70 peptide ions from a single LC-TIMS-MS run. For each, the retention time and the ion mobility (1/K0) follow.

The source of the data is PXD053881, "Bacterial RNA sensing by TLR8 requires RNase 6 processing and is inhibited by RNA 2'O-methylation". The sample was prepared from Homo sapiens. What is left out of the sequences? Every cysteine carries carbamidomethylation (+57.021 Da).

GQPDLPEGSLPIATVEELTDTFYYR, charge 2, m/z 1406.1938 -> 1/K0 1.397, RT 94.9 min
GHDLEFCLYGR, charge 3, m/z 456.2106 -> 1/K0 0.765, RT 50.9 min
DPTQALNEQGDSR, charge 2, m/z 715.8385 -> 1/K0 0.969, RT 19.2 min
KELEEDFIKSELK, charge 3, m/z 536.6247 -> 1/K0 0.829, RT 45.5 min
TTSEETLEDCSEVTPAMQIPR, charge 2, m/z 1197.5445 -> 1/K0 1.230, RT 64.8 min
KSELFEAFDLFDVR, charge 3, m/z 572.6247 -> 1/K0 0.844, RT 88.2 min
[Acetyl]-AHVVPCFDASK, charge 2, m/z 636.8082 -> 1/K0 0.917, RT 36.8 min
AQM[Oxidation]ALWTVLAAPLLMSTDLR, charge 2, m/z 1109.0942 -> 1/K0 1.257, RT 95.2 min
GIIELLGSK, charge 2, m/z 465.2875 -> 1/K0 0.812, RT 66.2 min
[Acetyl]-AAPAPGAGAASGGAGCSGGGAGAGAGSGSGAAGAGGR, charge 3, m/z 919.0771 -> 1/K0 1.231, RT 28.7 min
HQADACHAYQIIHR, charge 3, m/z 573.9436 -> 1/K0 0.874, RT 15.6 min
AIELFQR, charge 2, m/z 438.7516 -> 1/K0 0.786, RT 44.9 min
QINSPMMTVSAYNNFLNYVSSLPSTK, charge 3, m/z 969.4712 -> 1/K0 1.027, RT 91.9 min
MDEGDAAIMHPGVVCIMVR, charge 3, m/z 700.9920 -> 1/K0 0.894, RT 71.3 min
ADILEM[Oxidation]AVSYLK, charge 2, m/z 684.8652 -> 1/K0 0.976, RT 55.5 min
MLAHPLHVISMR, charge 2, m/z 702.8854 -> 1/K0 1.017, RT 36.9 min
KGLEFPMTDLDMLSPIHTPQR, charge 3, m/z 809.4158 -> 1/K0 1.031, RT 82.9 min
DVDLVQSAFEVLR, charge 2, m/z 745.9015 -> 1/K0 1.017, RT 89.5 min
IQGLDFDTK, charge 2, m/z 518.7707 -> 1/K0 0.854, RT 45.2 min
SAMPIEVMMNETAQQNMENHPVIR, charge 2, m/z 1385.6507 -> 1/K0 1.457, RT 76.7 min
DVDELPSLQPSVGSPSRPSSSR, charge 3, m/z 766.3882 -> 1/K0 0.881, RT 53.6 min
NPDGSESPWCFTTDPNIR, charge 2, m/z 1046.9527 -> 1/K0 1.152, RT 69.9 min
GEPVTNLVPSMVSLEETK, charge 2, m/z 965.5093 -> 1/K0 1.156, RT 79.0 min
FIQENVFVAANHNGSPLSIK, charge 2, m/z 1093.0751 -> 1/K0 1.337, RT 68.2 min
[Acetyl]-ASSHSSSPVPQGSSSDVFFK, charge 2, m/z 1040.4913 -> 1/K0 1.210, RT 56.1 min
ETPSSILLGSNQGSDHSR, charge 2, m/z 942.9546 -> 1/K0 1.161, RT 36.6 min
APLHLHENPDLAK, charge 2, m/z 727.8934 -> 1/K0 0.995, RT 19.3 min
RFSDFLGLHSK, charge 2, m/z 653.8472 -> 1/K0 0.971, RT 43.9 min
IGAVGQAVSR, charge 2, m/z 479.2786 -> 1/K0 0.816, RT 14.3 min
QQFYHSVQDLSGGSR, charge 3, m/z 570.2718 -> 1/K0 0.814, RT 34.3 min
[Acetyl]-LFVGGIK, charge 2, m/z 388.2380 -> 1/K0 0.769, RT 71.5 min
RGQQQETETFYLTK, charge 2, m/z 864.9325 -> 1/K0 1.064, RT 29.1 min
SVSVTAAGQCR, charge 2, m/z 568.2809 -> 1/K0 0.892, RT 11.0 min
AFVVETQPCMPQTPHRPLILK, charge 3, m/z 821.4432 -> 1/K0 0.980, RT 60.8 min
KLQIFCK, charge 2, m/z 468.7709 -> 1/K0 0.843, RT 21.8 min
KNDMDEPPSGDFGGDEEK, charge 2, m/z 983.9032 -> 1/K0 1.115, RT 26.0 min
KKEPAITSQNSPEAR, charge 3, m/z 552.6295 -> 1/K0 0.826, RT 6.9 min
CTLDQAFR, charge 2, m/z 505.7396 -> 1/K0 0.841, RT 31.7 min
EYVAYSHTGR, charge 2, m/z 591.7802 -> 1/K0 0.924, RT 9.1 min
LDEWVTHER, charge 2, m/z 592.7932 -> 1/K0 0.908, RT 23.1 min
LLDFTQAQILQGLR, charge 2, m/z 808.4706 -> 1/K0 1.059, RT 84.8 min
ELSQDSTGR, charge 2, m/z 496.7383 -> 1/K0 0.804, RT 5.0 min
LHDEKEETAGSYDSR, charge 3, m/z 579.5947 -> 1/K0 0.835, RT 7.0 min
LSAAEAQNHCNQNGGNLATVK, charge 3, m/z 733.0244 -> 1/K0 0.880, RT 19.6 min
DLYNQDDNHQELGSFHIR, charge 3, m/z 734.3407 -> 1/K0 0.897, RT 52.4 min
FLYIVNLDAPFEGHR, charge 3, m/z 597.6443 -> 1/K0 0.859, RT 81.9 min
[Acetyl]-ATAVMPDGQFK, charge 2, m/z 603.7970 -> 1/K0 0.906, RT 44.6 min
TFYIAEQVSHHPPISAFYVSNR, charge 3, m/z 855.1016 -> 1/K0 0.994, RT 71.7 min
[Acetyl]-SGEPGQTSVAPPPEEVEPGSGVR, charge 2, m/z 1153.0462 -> 1/K0 1.211, RT 53.1 min
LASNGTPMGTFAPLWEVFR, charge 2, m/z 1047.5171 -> 1/K0 1.190, RT 93.7 min
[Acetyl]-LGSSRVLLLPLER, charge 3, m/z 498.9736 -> 1/K0 0.802, RT 66.4 min
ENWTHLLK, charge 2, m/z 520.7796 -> 1/K0 0.861, RT 42.4 min
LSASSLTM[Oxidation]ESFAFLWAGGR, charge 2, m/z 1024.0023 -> 1/K0 1.174, RT 89.8 min
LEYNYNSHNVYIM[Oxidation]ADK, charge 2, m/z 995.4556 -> 1/K0 1.163, RT 41.4 min
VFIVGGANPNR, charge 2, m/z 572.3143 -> 1/K0 0.923, RT 34.1 min
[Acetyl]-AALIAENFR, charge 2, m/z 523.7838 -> 1/K0 0.863, RT 82.6 min
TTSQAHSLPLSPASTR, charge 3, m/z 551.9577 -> 1/K0 0.817, RT 23.4 min
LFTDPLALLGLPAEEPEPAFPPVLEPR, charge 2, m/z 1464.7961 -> 1/K0 1.427, RT 95.2 min
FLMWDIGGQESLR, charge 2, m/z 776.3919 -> 1/K0 1.011, RT 82.5 min
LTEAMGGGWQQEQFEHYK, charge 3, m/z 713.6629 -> 1/K0 0.919, RT 52.4 min
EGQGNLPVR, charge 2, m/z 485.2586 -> 1/K0 0.813, RT 13.1 min
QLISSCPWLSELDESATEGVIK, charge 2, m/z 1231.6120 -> 1/K0 1.299, RT 87.6 min
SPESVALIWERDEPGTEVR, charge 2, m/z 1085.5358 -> 1/K0 1.262, RT 66.8 min
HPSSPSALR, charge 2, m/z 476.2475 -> 1/K0 0.805, RT 6.7 min
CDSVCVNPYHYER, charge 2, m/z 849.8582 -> 1/K0 1.075, RT 31.9 min
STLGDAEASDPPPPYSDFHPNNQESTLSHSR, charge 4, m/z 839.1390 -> 1/K0 0.918, RT 49.5 min
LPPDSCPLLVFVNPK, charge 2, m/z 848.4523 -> 1/K0 1.088, RT 83.9 min
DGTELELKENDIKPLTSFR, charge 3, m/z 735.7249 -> 1/K0 0.966, RT 65.6 min
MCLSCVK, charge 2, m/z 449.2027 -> 1/K0 0.792, RT 19.0 min
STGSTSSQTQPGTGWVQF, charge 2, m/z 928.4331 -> 1/K0 1.070, RT 72.5 min